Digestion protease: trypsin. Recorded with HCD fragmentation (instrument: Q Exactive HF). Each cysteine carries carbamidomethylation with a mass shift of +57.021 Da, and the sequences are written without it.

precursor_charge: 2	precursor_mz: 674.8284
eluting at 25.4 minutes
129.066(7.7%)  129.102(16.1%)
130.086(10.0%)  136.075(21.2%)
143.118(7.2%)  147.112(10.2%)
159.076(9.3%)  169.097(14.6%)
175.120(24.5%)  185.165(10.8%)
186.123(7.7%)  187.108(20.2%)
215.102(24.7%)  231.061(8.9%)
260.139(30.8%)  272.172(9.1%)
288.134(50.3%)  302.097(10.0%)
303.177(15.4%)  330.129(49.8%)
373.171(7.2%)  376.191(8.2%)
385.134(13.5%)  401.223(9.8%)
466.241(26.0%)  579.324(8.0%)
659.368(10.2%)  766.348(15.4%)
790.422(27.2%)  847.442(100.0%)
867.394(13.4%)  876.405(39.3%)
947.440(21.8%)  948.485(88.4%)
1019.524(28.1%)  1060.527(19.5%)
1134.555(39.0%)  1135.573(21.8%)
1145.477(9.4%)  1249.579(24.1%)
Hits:
  VDDATGNPLYQR - 0.99
Mods: none | Calculated mass: 1347.6419 Da | Bonds covered: 10 of 11 | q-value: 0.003 | Order taken from the database: N7-P8
Identified fragments: 175.120 is y1, 303.177 is y2, 466.241 is y3, 579.324 is y4, 790.422 is y6, 847.442 is y7, 948.485 is y8, 1019.524 is y9, 1134.555 is y10, 1249.579 is y11, 215.102 is b2, 330.129 is b3, 187.108 is a2, 159.076 is internal-TG, 231.061 is internal-DD, 302.097 is internal-DDA, 136.075 is immonium Y